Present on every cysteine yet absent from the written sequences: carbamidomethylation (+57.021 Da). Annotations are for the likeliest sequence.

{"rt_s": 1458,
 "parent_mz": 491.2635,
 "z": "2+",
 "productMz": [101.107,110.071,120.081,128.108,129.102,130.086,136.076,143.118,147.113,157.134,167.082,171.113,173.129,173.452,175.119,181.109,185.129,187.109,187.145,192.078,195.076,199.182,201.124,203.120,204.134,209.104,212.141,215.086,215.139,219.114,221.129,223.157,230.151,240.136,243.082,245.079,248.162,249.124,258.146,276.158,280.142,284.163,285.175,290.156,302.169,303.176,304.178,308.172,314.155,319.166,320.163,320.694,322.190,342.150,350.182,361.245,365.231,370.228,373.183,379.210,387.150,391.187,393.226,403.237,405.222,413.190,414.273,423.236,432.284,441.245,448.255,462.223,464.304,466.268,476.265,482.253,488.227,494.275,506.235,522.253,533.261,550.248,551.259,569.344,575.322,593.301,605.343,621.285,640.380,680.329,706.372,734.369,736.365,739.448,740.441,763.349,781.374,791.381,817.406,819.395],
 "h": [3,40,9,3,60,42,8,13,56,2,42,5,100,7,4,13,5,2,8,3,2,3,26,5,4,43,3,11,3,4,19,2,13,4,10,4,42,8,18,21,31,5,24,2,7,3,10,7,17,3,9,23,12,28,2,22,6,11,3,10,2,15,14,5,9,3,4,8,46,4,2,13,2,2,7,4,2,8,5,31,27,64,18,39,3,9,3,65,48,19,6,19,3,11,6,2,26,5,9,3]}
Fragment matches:
m/z 147.113: y1 +K
m/z 248.162: y2 +T
m/z 361.245: y3 +L
m/z 432.284: y4 +A
m/z 569.344: y5 +H
m/z 285.175: y5++
m/z 640.380: y6 +A
m/z 320.694: y6++
m/z 739.448: y7 +V
m/z 370.228: y7++
m/z 243.082: b2 +(-17.03)-QM
m/z 342.150: b3 +V
m/z 413.190: b4 +A
m/z 550.248: b5 +H
m/z 621.285: b6 +A
m/z 734.369: b7 +L
m/z 129.102: y1-H2O
m/z 130.086: y1-NH3
m/z 230.151: y2-H2O
m/z 414.273: y4-H2O
m/z 817.406: b8-H2O
m/z 215.086: a2
m/z 314.155: a3
m/z 522.253: a5
m/z 706.372: a7
m/z 143.118: int VA-CO
m/z 157.134: int AL-CO
m/z 171.113: int VA
m/z 181.109: int AH-CO
m/z 185.129: int AL
m/z 187.145: int LT-CO
m/z 209.104: int AH
m/z 215.139: int LT
m/z 280.142: int AHA
m/z 308.172: int VAH
m/z 322.190: int HAL
m/z 379.210: int VAHA
m/z 393.226: int AHAL
m/z 423.236: int HALT
m/z 101.107: imm(K)
m/z 110.071: imm(H)
Rank 1: (-17.03)-QMVAHALTK [0.99]
Error: +1.1 ppm; Bond coverage: 7 of 8; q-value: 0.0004; Organism: Fusobacterium nucleatum; Residues the ladder does not order: Q1-M2
Probable second peptide in the scan: SLTFAADEK [z=2] - b2 201.124, y2 276.158, y3 391.187, y4 462.223, y5 533.261, y6 680.329, y7 781.374

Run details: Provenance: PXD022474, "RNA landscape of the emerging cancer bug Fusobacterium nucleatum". Species: Fusobacterium nucleatum subsp. nucleatum ATCC 23726. Proteins were digested with trypsin. The measurements used Orbitrap Fusion as the mass spectrometer and HCD for fragmentation.